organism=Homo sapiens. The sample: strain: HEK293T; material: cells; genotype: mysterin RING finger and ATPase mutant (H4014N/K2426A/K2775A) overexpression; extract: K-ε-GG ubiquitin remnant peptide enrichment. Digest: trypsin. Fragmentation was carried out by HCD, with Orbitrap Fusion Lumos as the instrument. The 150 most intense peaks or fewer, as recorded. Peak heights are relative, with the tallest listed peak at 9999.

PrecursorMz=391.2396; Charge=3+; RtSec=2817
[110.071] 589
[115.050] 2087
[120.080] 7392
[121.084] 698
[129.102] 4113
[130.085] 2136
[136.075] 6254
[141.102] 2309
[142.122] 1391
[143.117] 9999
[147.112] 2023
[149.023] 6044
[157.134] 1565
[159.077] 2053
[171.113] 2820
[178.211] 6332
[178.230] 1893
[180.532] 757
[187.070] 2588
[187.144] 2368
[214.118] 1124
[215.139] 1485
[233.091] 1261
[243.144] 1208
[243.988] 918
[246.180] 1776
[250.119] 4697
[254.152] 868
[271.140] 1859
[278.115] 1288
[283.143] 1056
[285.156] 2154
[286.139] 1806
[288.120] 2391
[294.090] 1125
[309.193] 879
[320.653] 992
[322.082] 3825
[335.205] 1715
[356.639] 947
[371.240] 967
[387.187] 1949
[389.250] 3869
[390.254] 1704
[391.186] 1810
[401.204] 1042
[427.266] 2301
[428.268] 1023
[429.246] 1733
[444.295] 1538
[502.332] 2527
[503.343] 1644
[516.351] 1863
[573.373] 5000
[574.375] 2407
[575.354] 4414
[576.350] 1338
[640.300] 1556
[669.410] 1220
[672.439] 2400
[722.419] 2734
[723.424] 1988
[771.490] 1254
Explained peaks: 147.112 is y1, 389.250 is y2, 502.332 is y3, 573.373 is y4, 672.439 is y5, 215.139 is b2, 401.204 is b4, 129.102 is y1-H2O, 130.085 is y1-NH3, 371.240 is y2-H2O, 254.152 is b3-H2O, 187.144 is a2, 390.254 is y2+i, 574.375 is y4+i
Matches:
* LTGEVVALK[GG]K	99%
Monoisotopic mass: 1170.6972 Da; Precursor error: -0.2 ppm; Cleavages seen: 7 of 9; Species: Homo sapiens; Observed mass: 1170.697 Da; Order not fixed by the main ion series: L1-T2, G3-E4